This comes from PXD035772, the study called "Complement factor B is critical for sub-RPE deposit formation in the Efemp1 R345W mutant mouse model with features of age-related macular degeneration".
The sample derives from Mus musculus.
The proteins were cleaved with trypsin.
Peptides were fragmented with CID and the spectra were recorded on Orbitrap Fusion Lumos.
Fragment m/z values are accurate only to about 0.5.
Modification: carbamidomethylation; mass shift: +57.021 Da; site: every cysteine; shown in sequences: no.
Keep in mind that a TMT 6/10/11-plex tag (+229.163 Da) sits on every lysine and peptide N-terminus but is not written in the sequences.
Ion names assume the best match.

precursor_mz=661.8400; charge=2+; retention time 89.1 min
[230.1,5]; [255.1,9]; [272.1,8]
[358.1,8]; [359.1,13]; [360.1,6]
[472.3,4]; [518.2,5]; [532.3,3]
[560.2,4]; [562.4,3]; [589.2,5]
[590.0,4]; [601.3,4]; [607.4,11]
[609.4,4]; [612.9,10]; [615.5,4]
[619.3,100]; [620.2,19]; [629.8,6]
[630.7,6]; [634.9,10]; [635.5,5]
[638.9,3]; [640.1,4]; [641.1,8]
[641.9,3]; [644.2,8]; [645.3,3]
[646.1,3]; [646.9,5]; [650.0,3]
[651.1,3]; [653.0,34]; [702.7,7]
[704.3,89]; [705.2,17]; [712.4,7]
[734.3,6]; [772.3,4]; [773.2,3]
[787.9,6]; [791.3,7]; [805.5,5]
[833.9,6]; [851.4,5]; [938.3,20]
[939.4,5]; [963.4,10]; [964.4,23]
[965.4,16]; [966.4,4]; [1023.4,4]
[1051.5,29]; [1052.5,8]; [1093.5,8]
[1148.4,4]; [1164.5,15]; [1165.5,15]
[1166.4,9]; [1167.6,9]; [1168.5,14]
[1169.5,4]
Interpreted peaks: 255.1: y(2)-17 | 272.1: y(2) | 358.1: b(1) | 518.2: b(2) | 532.3: y(4) | 589.2: b(3) | 601.3: y(5)-18 | 619.3: y(5) | 620.2: y(5) 13C | 653.0: precursor-18^2 | 704.3: b(4) | 705.2: b(4) 13C | 734.3: y(6) | 791.3: b(5) | 938.3: b(6) | 939.4: b(6) 13C | 965.4: y(8) | 966.4: y(8) 13C | 1051.5: b(7) | 1052.5: b(7) 13C | 1148.4: b(8)
Candidates:
1. QCADSFIPR (confident)
Mass error: +0.2 ppm
Matched intensity: 58%